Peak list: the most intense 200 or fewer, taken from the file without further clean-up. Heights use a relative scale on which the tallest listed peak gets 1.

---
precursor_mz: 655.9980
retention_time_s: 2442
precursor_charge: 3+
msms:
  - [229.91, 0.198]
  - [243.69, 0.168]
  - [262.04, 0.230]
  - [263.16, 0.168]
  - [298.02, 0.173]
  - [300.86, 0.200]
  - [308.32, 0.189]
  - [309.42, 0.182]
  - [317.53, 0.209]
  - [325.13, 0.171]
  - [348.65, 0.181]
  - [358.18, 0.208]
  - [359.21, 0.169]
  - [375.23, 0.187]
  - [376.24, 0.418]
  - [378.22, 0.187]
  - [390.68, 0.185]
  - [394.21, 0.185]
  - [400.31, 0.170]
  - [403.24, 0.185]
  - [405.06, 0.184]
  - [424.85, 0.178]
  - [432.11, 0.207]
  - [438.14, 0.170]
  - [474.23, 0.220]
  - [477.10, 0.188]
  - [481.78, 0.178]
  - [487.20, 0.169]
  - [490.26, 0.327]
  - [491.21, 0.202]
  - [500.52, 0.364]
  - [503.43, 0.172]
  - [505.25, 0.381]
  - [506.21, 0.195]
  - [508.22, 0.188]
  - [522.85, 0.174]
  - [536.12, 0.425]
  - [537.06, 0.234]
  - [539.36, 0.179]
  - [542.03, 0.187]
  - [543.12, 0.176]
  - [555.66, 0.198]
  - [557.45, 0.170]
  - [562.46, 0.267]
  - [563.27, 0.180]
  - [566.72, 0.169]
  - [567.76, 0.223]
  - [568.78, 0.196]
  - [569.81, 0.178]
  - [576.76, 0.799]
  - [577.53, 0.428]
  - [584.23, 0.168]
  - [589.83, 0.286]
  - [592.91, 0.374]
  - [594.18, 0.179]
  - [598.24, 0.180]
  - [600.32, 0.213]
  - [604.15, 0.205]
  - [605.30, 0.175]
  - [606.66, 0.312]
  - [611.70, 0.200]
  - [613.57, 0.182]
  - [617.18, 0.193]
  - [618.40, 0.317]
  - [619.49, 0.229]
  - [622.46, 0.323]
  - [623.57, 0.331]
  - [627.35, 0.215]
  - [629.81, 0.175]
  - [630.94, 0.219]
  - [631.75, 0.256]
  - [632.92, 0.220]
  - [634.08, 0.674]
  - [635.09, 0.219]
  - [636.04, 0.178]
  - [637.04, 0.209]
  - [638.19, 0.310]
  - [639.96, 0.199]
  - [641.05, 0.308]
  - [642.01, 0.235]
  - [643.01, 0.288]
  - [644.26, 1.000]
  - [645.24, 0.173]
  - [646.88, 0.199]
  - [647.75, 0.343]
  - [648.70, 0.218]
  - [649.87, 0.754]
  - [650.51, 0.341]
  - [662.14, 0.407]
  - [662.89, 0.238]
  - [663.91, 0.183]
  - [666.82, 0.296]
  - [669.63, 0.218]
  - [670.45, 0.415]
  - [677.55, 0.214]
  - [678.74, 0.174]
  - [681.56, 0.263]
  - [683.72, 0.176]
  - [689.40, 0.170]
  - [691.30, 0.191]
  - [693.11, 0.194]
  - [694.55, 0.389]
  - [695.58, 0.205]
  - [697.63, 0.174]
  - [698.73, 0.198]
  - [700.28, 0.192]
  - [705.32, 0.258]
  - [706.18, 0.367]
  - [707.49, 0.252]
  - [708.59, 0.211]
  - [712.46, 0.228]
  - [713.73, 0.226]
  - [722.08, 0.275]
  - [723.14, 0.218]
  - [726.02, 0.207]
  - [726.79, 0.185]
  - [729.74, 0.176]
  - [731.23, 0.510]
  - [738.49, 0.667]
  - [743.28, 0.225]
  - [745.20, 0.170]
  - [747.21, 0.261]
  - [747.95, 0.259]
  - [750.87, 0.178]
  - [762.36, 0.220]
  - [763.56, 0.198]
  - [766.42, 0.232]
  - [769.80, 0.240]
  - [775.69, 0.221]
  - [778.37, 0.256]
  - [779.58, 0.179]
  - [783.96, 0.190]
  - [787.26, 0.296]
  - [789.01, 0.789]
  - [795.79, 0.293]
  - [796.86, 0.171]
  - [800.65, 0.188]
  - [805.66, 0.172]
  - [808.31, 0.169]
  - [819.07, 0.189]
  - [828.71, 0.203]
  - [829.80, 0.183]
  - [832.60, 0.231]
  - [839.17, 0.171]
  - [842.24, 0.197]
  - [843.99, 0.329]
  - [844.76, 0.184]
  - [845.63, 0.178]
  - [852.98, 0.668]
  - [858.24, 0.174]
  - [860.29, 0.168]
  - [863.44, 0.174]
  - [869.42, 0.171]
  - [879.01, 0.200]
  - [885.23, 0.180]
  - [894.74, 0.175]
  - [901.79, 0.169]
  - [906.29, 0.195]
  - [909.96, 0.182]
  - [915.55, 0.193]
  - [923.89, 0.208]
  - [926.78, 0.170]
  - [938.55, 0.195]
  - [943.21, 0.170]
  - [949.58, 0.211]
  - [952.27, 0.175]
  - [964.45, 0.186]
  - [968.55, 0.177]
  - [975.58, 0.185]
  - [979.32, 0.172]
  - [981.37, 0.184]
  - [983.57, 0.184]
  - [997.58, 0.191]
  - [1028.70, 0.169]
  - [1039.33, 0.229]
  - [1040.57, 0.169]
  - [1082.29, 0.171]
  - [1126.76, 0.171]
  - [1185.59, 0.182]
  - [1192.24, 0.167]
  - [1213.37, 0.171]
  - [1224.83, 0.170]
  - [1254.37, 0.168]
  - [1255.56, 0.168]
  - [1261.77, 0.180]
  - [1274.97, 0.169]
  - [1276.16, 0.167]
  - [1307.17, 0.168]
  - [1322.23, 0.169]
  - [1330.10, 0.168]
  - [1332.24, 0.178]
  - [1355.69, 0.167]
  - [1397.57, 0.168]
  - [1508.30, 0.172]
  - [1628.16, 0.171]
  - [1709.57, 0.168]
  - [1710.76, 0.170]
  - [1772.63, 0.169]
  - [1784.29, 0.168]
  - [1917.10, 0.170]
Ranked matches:
  FNQTYQLAHGTAEEK[+229.1629] 99%
Formula: C84[13C]4H133N22[15N]O28; Matched intensity: 17%; Backbone bonds with an ion: 12 of 14; Protein match: Tubulin--tyrosine ligase-like protein 12 (TTLL12, Q14166); Residues: 173-187; Protein's organism: Homo sapiens; Measured neutral mass: 1964.972 Da; Order not shown by the fragments: Y5-Q6, G10-T11
Annotation:
262.04 → b2
376.24 → y1
500.52 → y7++
505.25 → y2
536.12 → y8++
592.91 → y9++
622.46 → b11-H2O++
634.08 → y3
635.09 → y3 isotope
649.87 → prec-H2O+++
666.82 → b12++
705.32 → y4
731.23 → b13++
738.49 → y11++
789.01 → y12++
795.79 → b14++
852.98 → y13++
863.44 → y6
909.96 → y14++

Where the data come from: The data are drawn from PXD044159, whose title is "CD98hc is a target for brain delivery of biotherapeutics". The sample analysed here came from Homo sapiens. The protease here was trypsin. The instrument in this experiment was Orbitrap Fusion; ions were fragmented by CID. MS2 resolution: low (0.5 m/z tolerance).